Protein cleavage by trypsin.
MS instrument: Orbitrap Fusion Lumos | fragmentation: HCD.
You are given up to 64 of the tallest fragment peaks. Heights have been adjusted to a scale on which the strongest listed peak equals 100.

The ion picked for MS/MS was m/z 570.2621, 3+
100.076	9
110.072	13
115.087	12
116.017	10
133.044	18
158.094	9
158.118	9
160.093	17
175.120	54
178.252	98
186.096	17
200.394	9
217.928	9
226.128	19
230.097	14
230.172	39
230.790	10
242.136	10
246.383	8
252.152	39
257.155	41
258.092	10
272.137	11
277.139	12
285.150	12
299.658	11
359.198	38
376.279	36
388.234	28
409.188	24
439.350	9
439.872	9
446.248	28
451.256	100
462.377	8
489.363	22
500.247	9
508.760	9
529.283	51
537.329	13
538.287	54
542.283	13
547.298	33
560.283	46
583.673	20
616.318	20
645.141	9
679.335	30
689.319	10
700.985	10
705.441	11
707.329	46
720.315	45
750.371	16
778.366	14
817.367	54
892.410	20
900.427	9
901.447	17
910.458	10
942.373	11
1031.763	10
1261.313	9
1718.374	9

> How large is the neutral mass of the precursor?
1707.764 Da, which is the difference m/z − 1.00728 multiplied by 3.

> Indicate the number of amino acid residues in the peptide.
13 residues.

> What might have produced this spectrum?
{"(tmt)-SETC(cam)ANPC(cam)GDVNR": 0.99}

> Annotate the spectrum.
Imm-C(cam) = 133.044; y1-NH3 = 158.094; y1 = 175.120; intact tag = 230.172; y2-NH3 = 272.137; y3 = 388.234; y7++ = 409.188; b2 = 446.248; b3-H2O = 529.283; b3 = 547.298; y5 = 560.283; a4 = 679.335; b4-H2O = 689.319; b4 = 707.329; y6 = 720.315; a5 = 750.371; b5 = 778.366; y7 = 817.367; b6 = 892.410

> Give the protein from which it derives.
Uncharacterized protein (Dhaf_2936, B8FYN6), residues 119 to 131.

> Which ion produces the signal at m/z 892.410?
At m/z 892.410 the ion is b6, which denotes the first 6 residues (SETCAN), charge 1+.

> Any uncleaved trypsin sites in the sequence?
Missed cleavages: none.

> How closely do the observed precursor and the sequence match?
Theory gives m/z 570.2575; the error is then +8.0 ppm.